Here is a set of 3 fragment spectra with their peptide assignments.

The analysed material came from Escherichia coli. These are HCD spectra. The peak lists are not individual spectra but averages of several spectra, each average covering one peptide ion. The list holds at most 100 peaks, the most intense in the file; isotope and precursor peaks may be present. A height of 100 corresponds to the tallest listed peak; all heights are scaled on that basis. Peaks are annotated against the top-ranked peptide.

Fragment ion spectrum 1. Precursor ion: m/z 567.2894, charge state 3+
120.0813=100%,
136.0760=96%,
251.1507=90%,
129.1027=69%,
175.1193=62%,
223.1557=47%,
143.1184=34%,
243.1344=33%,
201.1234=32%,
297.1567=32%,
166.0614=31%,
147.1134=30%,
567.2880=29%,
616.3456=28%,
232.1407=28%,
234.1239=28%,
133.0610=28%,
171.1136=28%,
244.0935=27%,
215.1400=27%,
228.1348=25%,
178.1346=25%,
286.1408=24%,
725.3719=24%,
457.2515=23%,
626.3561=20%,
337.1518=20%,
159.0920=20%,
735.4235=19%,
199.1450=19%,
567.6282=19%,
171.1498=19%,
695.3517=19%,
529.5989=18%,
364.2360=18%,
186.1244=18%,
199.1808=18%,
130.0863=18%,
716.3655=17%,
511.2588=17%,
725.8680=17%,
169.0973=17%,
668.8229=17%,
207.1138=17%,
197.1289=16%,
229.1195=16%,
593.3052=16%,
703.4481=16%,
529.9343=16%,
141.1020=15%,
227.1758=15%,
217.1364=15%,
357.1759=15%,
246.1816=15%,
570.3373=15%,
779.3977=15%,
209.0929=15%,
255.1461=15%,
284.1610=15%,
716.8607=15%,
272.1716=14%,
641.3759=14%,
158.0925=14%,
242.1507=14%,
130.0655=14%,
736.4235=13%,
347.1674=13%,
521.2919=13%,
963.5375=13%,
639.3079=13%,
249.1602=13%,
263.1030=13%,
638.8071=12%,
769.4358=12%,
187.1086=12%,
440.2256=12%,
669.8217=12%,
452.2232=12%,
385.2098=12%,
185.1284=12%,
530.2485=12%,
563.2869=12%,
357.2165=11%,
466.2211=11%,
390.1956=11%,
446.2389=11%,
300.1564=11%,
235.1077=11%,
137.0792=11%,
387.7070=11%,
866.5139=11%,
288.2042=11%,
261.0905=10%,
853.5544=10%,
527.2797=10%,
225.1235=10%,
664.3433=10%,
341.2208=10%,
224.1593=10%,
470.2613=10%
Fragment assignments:
  175.12 y1
  232.14 y2
  347.17 y3
  446.24 y4
  593.31 y5
  297.16 y5++
  664.34 y6
  529.60 y14+++
  243.13 b2
  158.09 y1-NH3
  225.12 b2-H2O
  215.14 a2
  567.29 precursor+++
  120.08 F immonium
  529.93 y14+++ 13C
  567.63 precursor+++ 13C
Plausible peptides:
#1 LELIN[+0.9840]PPEEAFVDGR (99%)

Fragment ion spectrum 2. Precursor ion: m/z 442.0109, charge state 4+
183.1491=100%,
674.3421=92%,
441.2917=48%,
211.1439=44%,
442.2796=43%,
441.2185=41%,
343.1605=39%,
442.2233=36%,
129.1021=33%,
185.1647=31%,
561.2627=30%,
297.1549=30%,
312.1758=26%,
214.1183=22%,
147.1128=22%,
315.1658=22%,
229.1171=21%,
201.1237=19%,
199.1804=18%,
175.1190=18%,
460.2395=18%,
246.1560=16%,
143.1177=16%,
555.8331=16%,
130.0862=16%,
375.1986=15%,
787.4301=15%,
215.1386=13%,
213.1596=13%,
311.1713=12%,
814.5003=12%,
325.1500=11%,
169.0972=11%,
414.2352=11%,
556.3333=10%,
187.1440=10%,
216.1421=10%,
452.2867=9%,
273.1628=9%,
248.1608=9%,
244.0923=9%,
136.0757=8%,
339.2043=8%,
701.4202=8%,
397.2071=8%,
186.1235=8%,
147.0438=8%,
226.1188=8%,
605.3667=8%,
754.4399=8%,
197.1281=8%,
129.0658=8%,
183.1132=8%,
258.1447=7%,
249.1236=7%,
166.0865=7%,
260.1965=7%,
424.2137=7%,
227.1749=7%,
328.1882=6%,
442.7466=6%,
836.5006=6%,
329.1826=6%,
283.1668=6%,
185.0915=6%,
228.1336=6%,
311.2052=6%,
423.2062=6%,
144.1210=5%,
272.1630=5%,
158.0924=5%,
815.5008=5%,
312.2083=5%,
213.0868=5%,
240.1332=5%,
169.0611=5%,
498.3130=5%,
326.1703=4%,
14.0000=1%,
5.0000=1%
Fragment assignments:
  147.11 y1
  460.24 y4
  701.42 y6
  814.50 y7
  339.20 b4
  452.29 b5
  129.10 y1-H2O
  130.09 y1-NH3
  258.14 y2-H2O
  442.22 y4-H2O
  143.12 a2
  311.21 a4
  815.50 y7 13C
Plausible peptides:
#1 LGPALAAGNSVILKPSEK (90%)

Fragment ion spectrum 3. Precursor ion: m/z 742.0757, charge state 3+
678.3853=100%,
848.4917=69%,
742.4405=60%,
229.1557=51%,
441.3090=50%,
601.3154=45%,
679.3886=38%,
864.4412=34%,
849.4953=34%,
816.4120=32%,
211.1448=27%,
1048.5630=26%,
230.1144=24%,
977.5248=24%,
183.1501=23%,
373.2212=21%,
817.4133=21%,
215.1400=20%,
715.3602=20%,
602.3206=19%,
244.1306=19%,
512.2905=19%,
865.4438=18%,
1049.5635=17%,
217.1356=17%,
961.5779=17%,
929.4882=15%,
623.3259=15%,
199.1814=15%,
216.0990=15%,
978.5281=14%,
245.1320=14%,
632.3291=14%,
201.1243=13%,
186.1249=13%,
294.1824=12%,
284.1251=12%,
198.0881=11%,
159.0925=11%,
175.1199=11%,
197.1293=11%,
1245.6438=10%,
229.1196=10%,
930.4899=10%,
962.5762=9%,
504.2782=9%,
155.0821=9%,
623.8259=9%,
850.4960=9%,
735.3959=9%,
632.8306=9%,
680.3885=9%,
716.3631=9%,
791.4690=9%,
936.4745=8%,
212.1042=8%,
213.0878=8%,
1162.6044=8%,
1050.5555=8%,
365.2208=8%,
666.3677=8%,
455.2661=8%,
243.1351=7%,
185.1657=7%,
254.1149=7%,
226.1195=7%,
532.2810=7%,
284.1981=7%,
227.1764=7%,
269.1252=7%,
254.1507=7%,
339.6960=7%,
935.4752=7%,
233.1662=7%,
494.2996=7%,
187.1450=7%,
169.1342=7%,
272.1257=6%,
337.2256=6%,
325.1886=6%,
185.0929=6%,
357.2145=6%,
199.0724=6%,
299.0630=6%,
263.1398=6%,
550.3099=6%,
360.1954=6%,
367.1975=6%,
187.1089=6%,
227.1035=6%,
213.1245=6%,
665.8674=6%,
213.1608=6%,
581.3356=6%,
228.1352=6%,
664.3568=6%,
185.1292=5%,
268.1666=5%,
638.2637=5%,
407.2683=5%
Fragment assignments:
  294.18 y2
  407.27 y3
  494.30 y4
  581.34 y5
  678.39 y6
  339.70 y6++
  791.47 y7
  848.49 y8
  961.58 y9
  227.18 b2
  664.36 b5
  735.40 b6
  864.44 b7
  977.52 b8
  1048.56 b9
  1162.60 b10
  632.33 b11++
  1245.64 b11-H2O
  623.33 b11-H2O++
  199.18 a2
  254.11 internal PSS-H2O
  268.17 internal GIP
  272.13 internal PSS
  284.20 internal LGI
  532.28 internal PSSLF
  159.09 W immonium
  623.83 b11-H2O++ 13C
  632.83 b11++ 13C
  679.39 y6 13C
  680.39 y6 13C2
  849.50 y8 13C
  850.50 y8 13C2
  865.44 b7 13C
  962.58 y9 13C
  978.53 b8 13C
  1049.56 b9 13C
  1050.56 b9 13C2
Plausible peptides:
#1 LIWHNAELANTLGIPSSLFK (99%)